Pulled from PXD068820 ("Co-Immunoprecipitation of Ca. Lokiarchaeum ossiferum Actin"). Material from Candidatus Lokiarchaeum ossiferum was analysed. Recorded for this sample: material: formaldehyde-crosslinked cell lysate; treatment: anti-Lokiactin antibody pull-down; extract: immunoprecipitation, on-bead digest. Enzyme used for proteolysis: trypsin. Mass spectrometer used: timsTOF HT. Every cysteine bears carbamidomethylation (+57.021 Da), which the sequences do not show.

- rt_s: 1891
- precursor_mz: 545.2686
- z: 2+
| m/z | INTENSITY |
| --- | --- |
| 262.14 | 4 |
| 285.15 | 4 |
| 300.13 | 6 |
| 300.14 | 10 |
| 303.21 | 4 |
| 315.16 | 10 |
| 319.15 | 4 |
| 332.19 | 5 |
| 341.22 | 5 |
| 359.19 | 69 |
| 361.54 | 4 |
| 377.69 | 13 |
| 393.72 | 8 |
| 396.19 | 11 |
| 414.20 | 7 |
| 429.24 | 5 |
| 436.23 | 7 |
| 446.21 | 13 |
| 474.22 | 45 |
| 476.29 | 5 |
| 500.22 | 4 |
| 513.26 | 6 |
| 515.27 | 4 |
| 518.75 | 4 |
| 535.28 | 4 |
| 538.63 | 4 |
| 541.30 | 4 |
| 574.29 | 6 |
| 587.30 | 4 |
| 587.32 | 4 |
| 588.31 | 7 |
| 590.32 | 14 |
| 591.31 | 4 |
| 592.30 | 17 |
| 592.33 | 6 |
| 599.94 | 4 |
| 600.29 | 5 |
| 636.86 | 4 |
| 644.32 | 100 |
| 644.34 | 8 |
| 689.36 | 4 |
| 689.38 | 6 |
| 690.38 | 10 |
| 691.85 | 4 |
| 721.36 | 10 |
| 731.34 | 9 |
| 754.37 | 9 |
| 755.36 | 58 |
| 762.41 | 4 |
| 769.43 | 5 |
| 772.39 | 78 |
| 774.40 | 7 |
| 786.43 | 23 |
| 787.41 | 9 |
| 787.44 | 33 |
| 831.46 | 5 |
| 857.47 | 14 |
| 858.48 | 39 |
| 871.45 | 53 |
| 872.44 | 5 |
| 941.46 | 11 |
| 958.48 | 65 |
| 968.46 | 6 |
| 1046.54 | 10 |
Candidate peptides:
1. MSVQGLDPDK - 99%
Modified residues: none; Calculated monoisotopic mass: 1088.5172 Da; Precursor error: +5.0 ppm; Matched intensity: 61%; Bonds covered: 8 of 9; Protein: Large ribosomal subunit protein uL22 (rpl22, A0ABY6HUU2); Organism: Candidatus Lokiarchaeum; Order not shown by the fragments: D9-K10
Fragment assignments: 262.14 [y2], 285.15 [y5-H2O^2], 300.14 [b3-H2O], 359.19 [y3], 377.69 [y7-H2O^2], 414.20 [int QGLD], 436.23 [y8^2], 446.21 [b4], 474.22 [y4], 587.30 [y5], 644.32 [y6], 731.34 [b7], 754.37 [y7-H2O], 755.36 [y7-NH3], 772.39 [y7], 871.45 [y8], 941.46 [y9-NH3], 958.48 [y9]